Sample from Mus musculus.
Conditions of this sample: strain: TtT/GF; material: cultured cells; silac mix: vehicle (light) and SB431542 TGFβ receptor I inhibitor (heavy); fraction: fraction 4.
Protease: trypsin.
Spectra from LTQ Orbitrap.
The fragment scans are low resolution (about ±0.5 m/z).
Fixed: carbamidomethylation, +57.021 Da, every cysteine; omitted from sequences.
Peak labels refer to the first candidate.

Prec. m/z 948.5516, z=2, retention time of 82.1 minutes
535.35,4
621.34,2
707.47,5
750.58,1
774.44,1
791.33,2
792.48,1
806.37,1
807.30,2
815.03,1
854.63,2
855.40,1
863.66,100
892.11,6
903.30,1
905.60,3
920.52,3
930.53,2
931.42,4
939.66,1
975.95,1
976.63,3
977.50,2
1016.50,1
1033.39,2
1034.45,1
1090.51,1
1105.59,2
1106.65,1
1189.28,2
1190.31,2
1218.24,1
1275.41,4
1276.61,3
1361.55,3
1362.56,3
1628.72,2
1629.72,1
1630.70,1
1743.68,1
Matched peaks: 863.66 y9 or y17^2+, 892.11 y18^2+, 707.47 y7, 535.35 y5, 1361.55 b14, 920.52 b9, 976.63 y10, 1362.56 b14 isotope, 1033.39 b10, 1105.59 y11, 854.63 y17-18^2+, 621.34 b6, 1628.72 y16, 977.50 y10 isotope, 1034.45 b10 isotope, 1090.51 b11, 1629.72 y16 isotope, 1106.65 y11 isotope
Sequence: LGPPQQGLELGVGDGVLLK[+6.0201] (almost certain)
PTMs: a heavy SILAC label on K19
Elemental formula: C79[13C]6H144N22O26
Monoisotopic mass: 1895.0823 Da
From protein: DNA ligase 1 (Lig1, P37913)
Observed mass: 1895.089 Da
Residues the ladder does not order: G2-P3, P4-Q6, G7-L8, G13-D14, G15-K19